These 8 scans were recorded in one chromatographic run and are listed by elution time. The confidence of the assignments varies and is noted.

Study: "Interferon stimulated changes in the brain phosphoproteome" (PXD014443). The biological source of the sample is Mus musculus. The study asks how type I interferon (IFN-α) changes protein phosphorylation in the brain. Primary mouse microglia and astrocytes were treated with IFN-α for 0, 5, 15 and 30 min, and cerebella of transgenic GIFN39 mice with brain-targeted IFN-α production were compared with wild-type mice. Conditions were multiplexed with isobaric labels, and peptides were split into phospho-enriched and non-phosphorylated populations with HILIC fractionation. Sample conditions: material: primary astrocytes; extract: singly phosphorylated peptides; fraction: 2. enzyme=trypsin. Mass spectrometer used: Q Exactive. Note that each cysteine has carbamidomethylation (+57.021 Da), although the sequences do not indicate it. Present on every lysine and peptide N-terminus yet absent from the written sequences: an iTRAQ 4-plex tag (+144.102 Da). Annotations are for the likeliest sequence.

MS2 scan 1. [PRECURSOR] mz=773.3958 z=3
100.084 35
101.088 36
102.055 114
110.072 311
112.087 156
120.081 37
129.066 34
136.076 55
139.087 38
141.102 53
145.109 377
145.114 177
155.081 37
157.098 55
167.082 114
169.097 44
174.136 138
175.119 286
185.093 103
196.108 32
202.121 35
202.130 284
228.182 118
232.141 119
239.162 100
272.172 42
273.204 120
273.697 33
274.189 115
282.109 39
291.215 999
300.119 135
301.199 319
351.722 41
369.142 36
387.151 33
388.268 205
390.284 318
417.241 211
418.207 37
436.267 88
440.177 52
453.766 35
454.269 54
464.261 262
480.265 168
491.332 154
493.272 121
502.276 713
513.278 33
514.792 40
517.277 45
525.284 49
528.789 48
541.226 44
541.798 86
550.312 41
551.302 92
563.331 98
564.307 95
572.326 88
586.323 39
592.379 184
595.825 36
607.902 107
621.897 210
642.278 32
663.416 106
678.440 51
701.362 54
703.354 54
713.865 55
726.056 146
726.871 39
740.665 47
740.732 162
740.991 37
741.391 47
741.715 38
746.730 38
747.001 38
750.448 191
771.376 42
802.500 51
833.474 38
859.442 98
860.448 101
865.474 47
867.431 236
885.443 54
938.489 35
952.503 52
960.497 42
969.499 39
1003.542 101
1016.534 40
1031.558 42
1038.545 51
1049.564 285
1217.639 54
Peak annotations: 291.215 is y1 +K | 390.284 is y2 +V | 491.332 is y3 +T | 592.379 is y4 +T | 663.416 is y5 +A | 750.448 is y6 +S | 865.474 is y7 +D | 952.503 is y8 +S | 1049.564 is y9 +P | 525.284 is y9²⁺ | 1217.639 is y11 +PA | 202.130 is b1 +G | 301.199 is b2 +V | 464.261 is b3 +Y | 563.331 is b4 +V | 833.474 is b6 +NR | 417.241 is b6²⁺ | 274.189 is y1-NH3 | 1031.558 is y9-H2O | 960.497 is y17-H3PO4²⁺ | 1003.542 is b8-H3PO4 | 502.276 is b8-H3PO4²⁺ | 586.323 is b10-H3PO4²⁺ | 174.136 is a1 | 273.204 is a2 | 436.267 is a3 | 740.732 is prec-H3PO4³⁺ | 141.102 is int PA-CO | 157.098 is int PS-CO | 167.082 is int PS-H2O | 169.097 is int PA | 185.093 is int PS | 282.109 is int PSD-H2O | 300.119 is int PSD | 387.151 is int PSDS | 112.087 is imm. R-NH3 | 136.076 is imm. Y | 145.109 is tag ion
Best match: GVYVNRTS[Phospho]PAPSDSATTVK
Conf.: 95%
Lower-ranked matches: GVYVNRT[Phospho]SPAPSDSATTVK - 5%
Modified residues: phosphorylation on S8
Calculated mass: 2317.1559 Da
Source protein: Cytospin-B (Specc1, Q5SXY1)

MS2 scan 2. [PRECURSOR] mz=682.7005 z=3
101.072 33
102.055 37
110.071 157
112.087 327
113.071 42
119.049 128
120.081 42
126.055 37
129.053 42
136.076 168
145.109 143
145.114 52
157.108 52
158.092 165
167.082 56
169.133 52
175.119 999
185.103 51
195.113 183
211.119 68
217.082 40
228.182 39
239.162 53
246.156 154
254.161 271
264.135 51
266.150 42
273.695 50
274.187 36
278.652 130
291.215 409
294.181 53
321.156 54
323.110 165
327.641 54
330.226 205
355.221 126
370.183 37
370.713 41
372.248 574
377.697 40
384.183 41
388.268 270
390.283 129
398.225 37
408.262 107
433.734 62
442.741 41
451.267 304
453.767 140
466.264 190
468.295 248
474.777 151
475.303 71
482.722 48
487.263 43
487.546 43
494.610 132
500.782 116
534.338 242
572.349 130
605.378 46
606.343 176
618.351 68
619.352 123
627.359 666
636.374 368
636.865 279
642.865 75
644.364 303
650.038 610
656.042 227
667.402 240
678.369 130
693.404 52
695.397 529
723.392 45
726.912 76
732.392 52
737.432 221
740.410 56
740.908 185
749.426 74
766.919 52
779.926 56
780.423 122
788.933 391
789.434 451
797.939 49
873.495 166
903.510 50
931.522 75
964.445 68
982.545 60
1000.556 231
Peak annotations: 175.119 is y1 +R | 274.187 is y2 +V | 468.295 is y4 +PP | 737.432 is y7 +TPA | 372.248 is b2 +AR | 695.397 is b5 +PPE | 474.777 is b7²⁺ +PR | 157.108 is y1-H2O | 158.092 is y1-NH3 | 451.267 is y4-NH3 | 619.352 is y6-NH3 | 903.510 is y9-H3PO4 | 1000.556 is y10-H3PO4 | 500.782 is y10-H3PO4²⁺ | 627.359 is y12-H3PO4²⁺ | 740.410 is y14-H3PO4²⁺ | 788.933 is y15-H3PO4²⁺ | 355.221 is b2-NH3 | 678.369 is b5-NH3 | 931.522 is b7-NH3 | 466.264 is b7-NH3²⁺ | 606.343 is b10-H3PO4²⁺ | 740.908 is b13-H3PO4²⁺ | 789.434 is b14-H3PO4²⁺ | 667.402 is a5 | 650.038 is prec-H3PO4³⁺ | 195.113 is int PP | 254.161 is int RP | 266.150 is int PAP | 294.181 is int PPV | 102.055 is imm. E | 112.087 is imm. R-NH3 | 145.109 is tag ion
Best match: ARPPEPRPPS[Phospho]TPAPPVR
Conf.: 98%
Modified residues: phosphorylation on S10
Calculated mass: 2045.0693 Da
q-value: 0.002
Source protein: Protein Shroom2 (Shroom2, A2ALU4)

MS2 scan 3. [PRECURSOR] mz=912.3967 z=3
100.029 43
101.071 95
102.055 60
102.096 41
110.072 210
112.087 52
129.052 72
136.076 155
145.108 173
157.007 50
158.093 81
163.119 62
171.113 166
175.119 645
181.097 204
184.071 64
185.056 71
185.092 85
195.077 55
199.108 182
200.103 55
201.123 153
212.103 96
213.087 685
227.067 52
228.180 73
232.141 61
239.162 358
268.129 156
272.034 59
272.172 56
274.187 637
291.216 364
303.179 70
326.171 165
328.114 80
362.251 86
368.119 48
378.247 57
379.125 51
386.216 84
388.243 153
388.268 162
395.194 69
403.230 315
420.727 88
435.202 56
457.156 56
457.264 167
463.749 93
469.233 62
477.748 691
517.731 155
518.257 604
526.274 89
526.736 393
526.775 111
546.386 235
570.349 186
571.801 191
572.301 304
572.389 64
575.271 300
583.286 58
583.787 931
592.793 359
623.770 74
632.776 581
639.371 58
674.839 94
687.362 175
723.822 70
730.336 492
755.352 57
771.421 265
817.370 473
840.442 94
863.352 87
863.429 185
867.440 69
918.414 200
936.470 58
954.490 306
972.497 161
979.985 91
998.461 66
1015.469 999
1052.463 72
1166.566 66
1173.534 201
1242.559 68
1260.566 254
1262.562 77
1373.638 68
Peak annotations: 175.119 is y1 +R | 274.187 is y2 +V | 403.230 is y3 +E | 518.257 is y4 +D | 730.336 is y6 +PD | 817.370 is y7 +S | 918.414 is y8 +T | 1015.469 is y9 +P | 1173.534 is y11 +GT | 1260.566 is y12 +S | 232.141 is b1 +S | 388.243 is b2 +R | 755.352 is b5 +S[Phospho]LS | 435.202 is b6²⁺ +N | 158.093 is y1-NH3 | 1242.559 is y12-H2O | 457.264 is b3-H3PO4 | 570.349 is b4-H3PO4 | 771.421 is b6-H3PO4 | 386.216 is b6-H3PO4²⁺ | 1052.463 is b8-H3PO4 | 526.736 is b8-H3PO4²⁺ | 632.776 is b10-H3PO4²⁺ | 171.113 is int TP-CO | 181.097 is int TP-H2O | 185.092 is int SP | 199.108 is int TP | 201.123 is int LS | 212.103 is int NP | 213.087 is int PD | 326.171 is int PDI | 328.114 is int PDD | 368.119 is int S[Phospho]LS | 457.156 is int PDDE | 102.055 is imm. E | 112.087 is imm. R-NH3 | 145.108 is tag ion
Best match: SRS[Phospho]LSNS[Phospho]NPDISGTPTSPDDEVR
Conf.: 85%
Lower-ranked matches: SRSLS[Phospho]NS[Phospho]NPDISGTPTSPDDEVR - 15%
Modified residues: phosphorylation on S3 and phosphorylation on S7
Calculated mass: 2734.1606 Da
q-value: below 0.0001
Source protein: Dedicator of cytokinesis protein 7 (Dock7, Q8R1A4)

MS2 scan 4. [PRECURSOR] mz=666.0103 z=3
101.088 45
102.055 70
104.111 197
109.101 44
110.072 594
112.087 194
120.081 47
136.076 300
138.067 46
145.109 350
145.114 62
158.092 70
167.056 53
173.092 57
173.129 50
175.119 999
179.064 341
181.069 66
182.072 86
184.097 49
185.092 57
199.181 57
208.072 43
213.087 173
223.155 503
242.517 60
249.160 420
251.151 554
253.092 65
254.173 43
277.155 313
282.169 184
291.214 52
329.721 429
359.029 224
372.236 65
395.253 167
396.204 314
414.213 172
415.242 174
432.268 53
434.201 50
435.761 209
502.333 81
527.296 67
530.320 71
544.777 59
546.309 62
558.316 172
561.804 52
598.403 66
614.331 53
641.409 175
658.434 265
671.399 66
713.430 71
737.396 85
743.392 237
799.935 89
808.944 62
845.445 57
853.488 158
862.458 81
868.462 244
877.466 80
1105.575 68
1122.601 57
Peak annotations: 175.119 is y1 +R | 432.268 is y3 +TR | 658.434 is y5 +LI | 329.721 is y5²⁺ | 435.761 is y7²⁺ +PD | 282.169 is b1 +H | 395.253 is b2 +L | 558.316 is b3 +Y | 671.399 is b4 +I | 158.092 is y1-NH3 | 415.242 is y3-NH3 | 641.409 is y5-NH3 | 853.488 is y7-NH3 | 527.296 is y9-H3PO4²⁺ | 614.331 is y11-H3PO4²⁺ | 808.944 is y14-H3PO4²⁺ | 862.458 is b14-H3PO4²⁺ | 254.173 is a1 | 530.320 is a3 | 185.092 is int PD-CO | 213.087 is int PD | 249.160 is int LY-CO | 277.155 is int LY | 110.072 is imm. H | 112.087 is imm. R-NH3 | 136.076 is imm. Y | 145.109 is tag ion
Best match: HLYISSS[Phospho]NPDLITRR
Conf.: 40%
Lower-ranked matches: HLYIS[Phospho]SSNPDLITRR - 30%; HLYISS[Phospho]SNPDLITRR - 25%
Source protein: Tyrosine-protein phosphatase non-receptor type 21 (Ptpn21, Q62136)

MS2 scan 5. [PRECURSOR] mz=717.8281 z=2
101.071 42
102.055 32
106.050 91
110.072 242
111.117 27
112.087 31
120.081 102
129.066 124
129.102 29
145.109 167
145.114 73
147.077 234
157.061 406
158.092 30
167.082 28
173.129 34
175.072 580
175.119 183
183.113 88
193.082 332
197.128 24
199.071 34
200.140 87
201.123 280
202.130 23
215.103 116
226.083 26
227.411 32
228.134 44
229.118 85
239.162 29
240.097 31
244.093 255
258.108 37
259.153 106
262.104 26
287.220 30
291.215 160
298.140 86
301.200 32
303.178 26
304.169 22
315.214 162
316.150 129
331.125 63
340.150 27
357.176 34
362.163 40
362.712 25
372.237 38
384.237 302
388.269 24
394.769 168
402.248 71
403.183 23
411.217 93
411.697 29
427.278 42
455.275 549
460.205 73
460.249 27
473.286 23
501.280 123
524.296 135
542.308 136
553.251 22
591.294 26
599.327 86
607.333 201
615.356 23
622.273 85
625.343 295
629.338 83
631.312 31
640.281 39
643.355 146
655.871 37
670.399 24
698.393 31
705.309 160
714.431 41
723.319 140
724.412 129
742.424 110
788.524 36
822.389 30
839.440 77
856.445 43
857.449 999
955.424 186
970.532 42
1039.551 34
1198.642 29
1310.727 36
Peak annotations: 106.050 is y1 +S | 193.082 is y2 +S | 202.130 is b1 +G | 315.214 is b2 +L | 553.251 is b4 +S[Phospho]A | 640.281 is b5 +S | 955.424 is b8 +TVD | 175.072 is y2-H2O | 262.104 is y3-H2O | 384.237 is b3-H3PO4 | 455.275 is b4-H3PO4 | 542.308 is b5-H3PO4 | 622.273 is b5-H2O | 643.355 is b6-H3PO4 | 723.319 is b6-H2O | 742.424 is b7-H3PO4 | 822.389 is b7-H2O | 857.449 is b8-H3PO4 | 970.532 is b9-H3PO4 | 287.220 is a2 | 173.129 is int TV-CO | 183.113 is int TV-H2O | 201.123 is int TV | 215.103 is int VD | 229.118 is int DL | 298.140 is int TVD-H2O | 316.150 is int TVD | 403.183 is int STVD | 145.109 is tag ion
Best match: GLS[Phospho]ASTVDLSSSS
Conf.: 98%
Modified residues: phosphorylation on S3
Calculated mass: 1433.6409 Da
Source protein: Kinesin light chain 4 (Klc4, Q9DBS5)

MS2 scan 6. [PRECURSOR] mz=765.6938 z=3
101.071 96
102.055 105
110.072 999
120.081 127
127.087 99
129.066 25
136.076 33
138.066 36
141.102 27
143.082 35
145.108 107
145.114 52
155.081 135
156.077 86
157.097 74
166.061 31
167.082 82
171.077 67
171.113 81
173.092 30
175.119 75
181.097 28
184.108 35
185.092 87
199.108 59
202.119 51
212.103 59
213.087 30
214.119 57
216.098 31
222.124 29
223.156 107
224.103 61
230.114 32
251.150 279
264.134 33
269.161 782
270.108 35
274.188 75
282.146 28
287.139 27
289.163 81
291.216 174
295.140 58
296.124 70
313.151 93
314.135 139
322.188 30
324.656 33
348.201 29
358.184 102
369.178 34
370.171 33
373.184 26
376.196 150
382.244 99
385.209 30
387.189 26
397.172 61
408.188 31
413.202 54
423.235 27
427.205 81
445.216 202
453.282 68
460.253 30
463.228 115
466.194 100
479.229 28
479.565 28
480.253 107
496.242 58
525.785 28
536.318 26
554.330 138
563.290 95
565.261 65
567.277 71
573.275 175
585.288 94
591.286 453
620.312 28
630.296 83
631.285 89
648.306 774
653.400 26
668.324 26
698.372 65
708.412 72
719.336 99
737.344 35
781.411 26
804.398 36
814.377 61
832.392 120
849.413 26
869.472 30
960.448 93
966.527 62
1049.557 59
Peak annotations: 269.161 is y2 +HL | 382.244 is y3 +I | 453.282 is y4 +A | 554.330 is y5 +T | 653.400 is y6 +V | 869.472 is y8 +TD | 966.527 is y9 +P | 289.163 is b2 +GS | 376.196 is b3 +S | 463.228 is b4 +S | 591.286 is b5 +Q | 648.306 is b6 +G | 832.392 is b8 +PS | 960.448 is b9 +Q | 251.150 is y2-H2O | 536.318 is y5-H2O | 1049.557 is y10-H3PO4 | 358.184 is b3-H2O | 445.216 is b4-H2O | 573.275 is b5-H2O | 630.296 is b6-H2O | 631.285 is b6-NH3 | 814.377 is b8-H2O | 348.201 is a3 | 563.290 is a5 | 620.312 is a6 | 804.398 is a8 | 127.087 is int GP-CO | 155.081 is int GP | 157.097 is int PS-CO | 167.082 is int PS-H2O | 171.113 is int PT-CO | 173.092 is int TA | 181.097 is int PT-H2O | 185.092 is int PS | 199.108 is int PT | 202.119 is int QT-CO | 212.103 is int QT-H2O | 216.098 is int SQ | 230.114 is int QT | 295.140 is int PSQ-H2O | 296.124 is int PTD-H2O | 313.151 is int PSQ | 314.135 is int PTD | 322.188 is int AIH | 370.171 is int SQGP | 387.189 is int DVTA | 413.202 is int PTDV | 423.235 is int TAIH | 585.288 is int PTDVTA | 101.071 is imm. Q | 110.072 is imm. H | 145.108 is tag ion
Best match: GSSSQGPSQTST[Phospho]PTDVTAIHL
Conf.: 80%
Lower-ranked matches: GSSSQGPSQTS[Phospho]TPTDVTAIHL - 10%; GSSSQGPSQT[Phospho]STPTDVTAIHL - 5%
Source protein: G1/S-specific cyclin-D3 (Ccnd3, P30282)

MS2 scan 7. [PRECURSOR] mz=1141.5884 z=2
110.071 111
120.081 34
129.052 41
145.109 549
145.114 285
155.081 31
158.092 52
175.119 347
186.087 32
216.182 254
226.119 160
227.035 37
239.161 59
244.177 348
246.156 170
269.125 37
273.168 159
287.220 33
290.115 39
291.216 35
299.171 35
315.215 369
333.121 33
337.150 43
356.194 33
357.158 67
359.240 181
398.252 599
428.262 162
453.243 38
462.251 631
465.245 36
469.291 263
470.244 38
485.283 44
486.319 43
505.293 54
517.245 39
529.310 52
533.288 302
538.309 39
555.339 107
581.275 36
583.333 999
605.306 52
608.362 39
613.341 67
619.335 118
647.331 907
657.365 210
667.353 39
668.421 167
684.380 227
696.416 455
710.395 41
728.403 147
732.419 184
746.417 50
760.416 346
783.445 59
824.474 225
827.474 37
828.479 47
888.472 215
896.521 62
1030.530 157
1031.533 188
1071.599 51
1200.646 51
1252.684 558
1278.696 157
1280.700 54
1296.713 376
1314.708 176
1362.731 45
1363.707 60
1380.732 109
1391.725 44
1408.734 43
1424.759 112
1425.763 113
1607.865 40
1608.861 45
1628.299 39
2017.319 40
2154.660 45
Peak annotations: 175.119 is y1 +R | 246.156 is y2 +A | 359.240 is y3 +I | 244.177 is b1 +V | 315.215 is b2 +A | 462.251 is b3 +M[Oxidation] | 533.288 is b4 +A | 647.331 is b5 +N | 760.416 is b6 +I | 888.472 is b7 +Q | 158.092 is y1-NH3 | 428.262 is y4-H3PO4 | 529.310 is y5-H3PO4 | 657.365 is y7-H3PO4 | 728.403 is y8-H3PO4 | 827.474 is y9-H3PO4 | 1071.599 is y11-H3PO4 | 1296.713 is y13-H3PO4 | 1424.759 is y14-H3PO4 | 398.252 is b3-CH4SO | 469.291 is b4-CH4SO | 583.333 is b5-CH4SO | 696.416 is b6-CH4SO | 824.474 is b7-CH4SO | 216.182 is a1 | 287.220 is a2 | 505.293 is a4 | 619.335 is a5 | 732.419 is a6 | 186.087 is int AN | 226.119 is int QP | 290.115 is int AM[Oxidation]A | 299.171 is int ANI | 333.121 is int M[Oxidation]AN | 356.194 is int NIQ | 357.158 is int PQM | 453.243 is int NIQP | 470.244 is int PQML | 145.109 is tag ion | 1425.763 is y14-H3PO4 iso1
Best match: VAM[Oxidation]ANIQPQMLVAGATS[Phospho]IAR
Conf.: 90%
Modified residues: oxidation on M3 and phosphorylation on S17
Calculated mass: 2281.1446 Da
Source protein: Vinculin (Vcl, Q64727)

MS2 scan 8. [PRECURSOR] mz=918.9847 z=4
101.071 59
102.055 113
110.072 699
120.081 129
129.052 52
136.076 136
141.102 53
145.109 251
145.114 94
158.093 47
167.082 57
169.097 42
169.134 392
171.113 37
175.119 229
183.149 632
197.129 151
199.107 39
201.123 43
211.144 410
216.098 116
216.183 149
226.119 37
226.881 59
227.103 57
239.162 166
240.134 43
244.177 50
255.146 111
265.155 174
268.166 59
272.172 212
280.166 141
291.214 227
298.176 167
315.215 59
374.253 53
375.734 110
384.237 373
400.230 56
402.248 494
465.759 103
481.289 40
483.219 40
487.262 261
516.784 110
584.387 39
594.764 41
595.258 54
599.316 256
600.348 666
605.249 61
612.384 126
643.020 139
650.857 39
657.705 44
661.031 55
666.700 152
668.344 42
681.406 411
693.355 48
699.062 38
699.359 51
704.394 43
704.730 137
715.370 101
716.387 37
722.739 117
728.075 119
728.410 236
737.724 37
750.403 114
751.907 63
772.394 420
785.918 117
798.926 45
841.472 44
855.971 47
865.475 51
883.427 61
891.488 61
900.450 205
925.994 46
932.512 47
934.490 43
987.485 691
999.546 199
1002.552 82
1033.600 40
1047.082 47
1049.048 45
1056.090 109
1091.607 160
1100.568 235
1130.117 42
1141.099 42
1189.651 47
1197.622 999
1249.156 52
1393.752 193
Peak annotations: 175.119 is y1 +R | 272.172 is y2 +P | 400.230 is y3 +Q | 487.262 is y4 +S | 600.348 is y5 +L | 715.370 is y6 +D | 772.394 is y7 +G | 900.450 is y8 +Q | 987.485 is y9 +S | 1100.568 is y10 +L | 1197.622 is y11 +P | 599.316 is y11²⁺ | 1393.752 is y13 +PV | 244.177 is b1 +V | 315.215 is b2 +A | 402.248 is b3 +S | 612.384 is b5 +PL | 699.359 is b19³⁺ | 158.093 is y1-NH3 | 255.146 is y2-NH3 | 883.427 is y8-NH3 | 384.237 is b3-H2O | 481.289 is b4-H2O | 681.406 is b6-H3PO4 | 999.546 is b19-H3PO4²⁺ | 1056.090 is b20-H3PO4²⁺ | 1091.607 is b21-H3PO4²⁺ | 216.183 is a1 | 374.253 is a3 | 584.387 is a5 | 141.102 is int PA-CO | 169.097 is int PA | 169.134 is int PV-CO | 171.113 is int PT-CO | 183.149 is int PL-CO | 197.129 is int PV | 199.107 is int PT | 201.123 is int SL | 211.144 is int PL | 216.098 is int SQ | 226.119 is int QP | 240.134 is int PAA | 268.166 is int APV | 280.166 is int SPL-H2O | 298.176 is int SPL | 101.071 is imm. Q | 110.072 is imm. H | 145.109 is tag ion
Best match: VASPLS[Phospho]PTSLTHTSRPPAALAPVPLSQGDLSQPR
Conf.: 95%
Modified residues: phosphorylation on S6
Calculated mass: 3671.9158 Da
Source protein: PHD finger protein 23 (Phf23, Q8BSN5)